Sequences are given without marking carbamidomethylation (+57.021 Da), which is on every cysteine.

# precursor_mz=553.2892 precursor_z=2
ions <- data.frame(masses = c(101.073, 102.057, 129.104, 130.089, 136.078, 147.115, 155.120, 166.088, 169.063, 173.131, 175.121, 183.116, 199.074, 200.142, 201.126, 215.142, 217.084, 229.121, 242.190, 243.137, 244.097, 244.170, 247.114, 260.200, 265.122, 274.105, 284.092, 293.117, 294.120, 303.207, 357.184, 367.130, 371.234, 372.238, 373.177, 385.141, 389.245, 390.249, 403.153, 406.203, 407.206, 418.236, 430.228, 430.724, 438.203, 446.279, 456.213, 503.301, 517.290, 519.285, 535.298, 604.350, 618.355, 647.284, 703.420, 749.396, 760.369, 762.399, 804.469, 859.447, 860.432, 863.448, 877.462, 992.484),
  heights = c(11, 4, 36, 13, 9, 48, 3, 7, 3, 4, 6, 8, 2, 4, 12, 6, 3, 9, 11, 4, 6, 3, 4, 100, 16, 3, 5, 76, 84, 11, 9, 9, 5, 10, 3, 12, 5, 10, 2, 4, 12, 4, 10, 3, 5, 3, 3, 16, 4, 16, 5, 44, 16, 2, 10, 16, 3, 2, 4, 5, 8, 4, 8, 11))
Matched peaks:
* 147.115 = y1 +K
* 303.207 = y3 +GV
* 418.236 = y4 +D
* 519.285 = y5 +T
* 618.355 = y6 +V
* 749.396 = y7 +M
* 877.462 = y8 +Q
* 992.484 = y9 +D
* 229.121 = b2 +LD
* 357.184 = b3 +Q
* 129.104 = y1-18
* 130.089 = y1-17
* 859.447 = y8-18
* 860.432 = y8-17
* 430.228 = y8-18(2+)
* 201.126 = a2
* 274.105 = internal-TDG
* 373.177 = internal-VTDG
* 101.073 = imm(Q)
Rank 1: LDQMVTDGVK
Certainty: 99%
Alternatives: n/a
Chemical formula: C46H80N12O17S
Theoretical neutral mass: 1104.5485 Da
Error: +13.9 ppm
Backbone bonds with an ion: 8 of 9
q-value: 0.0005
Protein match: HlyC/CorC family transporter (CKN69_04775, A0A5F0N2G5)
Location: 35-44
Measured neutral mass: 1104.564 Da

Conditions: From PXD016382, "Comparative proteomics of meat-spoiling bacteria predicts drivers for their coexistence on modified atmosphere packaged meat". Conditions of this sample: material: bacterial cells; medium: meat simulation medium; time: exponential growth phase. Proteolysis: trypsin. Tandem mass spectra were obtained on Q Exactive HF-X by means of HCD fragmentation.